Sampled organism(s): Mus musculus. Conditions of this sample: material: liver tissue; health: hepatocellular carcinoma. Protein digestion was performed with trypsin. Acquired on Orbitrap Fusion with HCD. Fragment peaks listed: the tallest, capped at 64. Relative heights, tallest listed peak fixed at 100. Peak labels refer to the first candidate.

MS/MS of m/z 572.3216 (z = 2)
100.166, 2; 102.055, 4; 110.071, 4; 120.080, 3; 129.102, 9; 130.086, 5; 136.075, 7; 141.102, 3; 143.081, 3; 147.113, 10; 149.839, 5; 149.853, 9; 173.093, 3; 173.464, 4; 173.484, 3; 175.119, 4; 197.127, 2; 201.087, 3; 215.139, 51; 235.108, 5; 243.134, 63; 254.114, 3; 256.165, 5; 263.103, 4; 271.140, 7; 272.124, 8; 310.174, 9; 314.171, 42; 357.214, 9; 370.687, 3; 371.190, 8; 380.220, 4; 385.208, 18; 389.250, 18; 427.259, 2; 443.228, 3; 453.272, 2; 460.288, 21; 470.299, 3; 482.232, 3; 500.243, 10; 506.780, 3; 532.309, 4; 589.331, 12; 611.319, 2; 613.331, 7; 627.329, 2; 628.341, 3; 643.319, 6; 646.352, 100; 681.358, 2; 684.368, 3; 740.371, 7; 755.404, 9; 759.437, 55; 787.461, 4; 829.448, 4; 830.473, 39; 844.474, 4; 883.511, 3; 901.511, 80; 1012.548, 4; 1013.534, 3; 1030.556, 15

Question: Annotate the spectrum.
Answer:
y1: 147.113
y2: 389.250
y3: 460.288
y4: 589.331
y5: 646.352
y6: 759.437
y6²⁺: 380.220
y7: 830.473
y8: 901.511
y9: 1030.556
b2: 243.134
b3: 314.171
b4: 385.208
y1-H2O: 129.102
y1-NH3: 130.086
y5-H2O: 628.341
y9-H2O: 1012.548
y9-NH3: 1013.534
y9-H2O²⁺: 506.780
a2: 215.139
a4: 357.214
internal AA: 143.081
internal EA-CO: 173.093
internal EA: 201.087
internal EAA-H2O: 254.114
internal AAL: 256.165
internal EAA: 272.124
internal ALGE: 371.190
internal EAK(gg): 443.228
internal GEAK(gg): 500.243
imm. E: 102.055

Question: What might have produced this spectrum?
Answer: {"LEAALGEAK(gg)K": "99%"}

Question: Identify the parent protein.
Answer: Prelamin-A/C (Lmna, P48678), residues 172 to 181.

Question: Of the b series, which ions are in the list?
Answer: b2, b3 and b4.

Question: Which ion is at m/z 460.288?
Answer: The peak at m/z 460.288 belongs to y3, i.e. the last 3 residues (AKK), charge 1+.